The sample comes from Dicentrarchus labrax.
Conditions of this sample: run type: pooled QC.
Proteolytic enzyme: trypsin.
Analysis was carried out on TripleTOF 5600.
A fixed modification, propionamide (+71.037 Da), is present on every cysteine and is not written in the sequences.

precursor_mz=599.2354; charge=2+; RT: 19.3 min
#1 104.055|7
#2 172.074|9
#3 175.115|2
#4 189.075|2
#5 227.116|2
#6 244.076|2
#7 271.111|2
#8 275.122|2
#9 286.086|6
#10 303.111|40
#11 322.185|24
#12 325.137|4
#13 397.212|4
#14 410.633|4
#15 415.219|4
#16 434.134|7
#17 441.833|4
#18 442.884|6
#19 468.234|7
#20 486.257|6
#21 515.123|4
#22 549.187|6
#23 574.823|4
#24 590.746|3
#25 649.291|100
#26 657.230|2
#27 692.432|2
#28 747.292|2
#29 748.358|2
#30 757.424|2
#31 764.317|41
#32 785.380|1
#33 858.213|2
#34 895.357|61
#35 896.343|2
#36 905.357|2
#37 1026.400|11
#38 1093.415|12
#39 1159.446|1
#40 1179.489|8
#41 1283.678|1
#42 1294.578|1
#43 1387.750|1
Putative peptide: NGMMDPDDFR
How sure: 99%
Mods: none; Elemental formula: C48H72N14O18S2; Theoretical neutral mass: 1196.4590 Da; Precursor mass error: -2.3 ppm; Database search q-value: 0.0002; Measured neutral mass: 1196.456 Da; Order not shown by the fragments: N1-G2, P6-D8, F9-R10
Labelled peaks: 104.06: imm(M), 172.07: b2+, 286.09: b3-NH3+, 303.11: b3+, 322.19: y2+, 649.29: y5+, 747.29: y6-NH3+, 764.32: y6+, 895.36: y7+, 1026.40: y8+